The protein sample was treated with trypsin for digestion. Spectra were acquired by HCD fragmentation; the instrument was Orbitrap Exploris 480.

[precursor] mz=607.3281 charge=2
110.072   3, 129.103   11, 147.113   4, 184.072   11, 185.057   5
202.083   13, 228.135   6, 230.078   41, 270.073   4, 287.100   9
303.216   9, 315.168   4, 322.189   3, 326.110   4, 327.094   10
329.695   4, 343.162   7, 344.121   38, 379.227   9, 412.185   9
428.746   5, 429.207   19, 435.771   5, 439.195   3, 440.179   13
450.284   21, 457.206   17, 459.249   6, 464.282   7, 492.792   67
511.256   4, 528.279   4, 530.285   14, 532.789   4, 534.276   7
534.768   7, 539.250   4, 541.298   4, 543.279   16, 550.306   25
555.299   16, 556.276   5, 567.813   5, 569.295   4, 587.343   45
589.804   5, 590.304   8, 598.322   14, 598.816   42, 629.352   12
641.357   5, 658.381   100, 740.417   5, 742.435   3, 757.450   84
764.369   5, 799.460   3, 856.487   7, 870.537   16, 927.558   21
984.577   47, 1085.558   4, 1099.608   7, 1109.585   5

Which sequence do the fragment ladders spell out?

From precursor m/z 607.3281 and charge 2+, the neutral mass comes to 1212.642 Da.

Take water plus a proton (19.018) as the start and read the y series from the C-terminus:
y1 147.113: +128.095 = K
y2 303.216: +156.103 = R
y3 450.284: +147.068 = F
y4 587.343: +137.059 = H
y5 658.381: +71.038 = A
y6 757.450: +99.069 = V
y7 870.537: +113.087 = L/I
y8 927.558: +57.021 = G
y9 984.577: +57.019 = G
y10 1099.608: +115.031 = D
Remainder from the last y ion to MH+: 114.04 = N

We read the b series from the N-terminus, starting from a proton (1.007):
b2 230.078: +229.071 = possibly D + N (order not shown)
b3 287.100: +57.022 = G
b4 344.121: +57.021 = G
b5 457.206: +113.085 = L/I
b6 556.276: +99.070 = V
b8 764.369: +208.093 = possibly A + H (order not shown)
How far from the last b ion to MH+ minus water? 431.27 = a stretch that the mass alone does not identify

Record: peptide NDGGLVAHFRK, matched; mass 1212.636 Da, calculated. Telling L from I takes more than these masses.

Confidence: very strong
Peak assignments:
  658.381 y5
  757.450 y6
  492.792 y9++
  984.577 y9
  587.343 y4
  598.816 prec-NH3++
  230.078 b2
  344.121 b4
  550.306 y10++
  450.284 y3
  927.558 y8
  457.206 b5
  870.537 y7
  598.322 prec-H2O++
  202.083 a2
  440.179 b5-NH3
  129.103 y1-H2O
  327.094 b4-NH3
  379.227 y6++
  303.216 y2
  287.100 b3
  534.276 b10++
  1099.608 y10
  343.162 int(DGGL)
  464.282 y8++
  228.135 int(GGL)
  764.369 b8
  641.357 y5-NH3
  740.417 y6-NH3
  435.771 y7++
  556.276 b6
  326.110 b4-H2O
  270.073 b3-NH3
  329.695 y5++
  539.250 b6-NH3
  541.298 y10-H2O++
  528.279 a6
  147.113 y1
  110.072 immonium H
  439.195 b5-H2O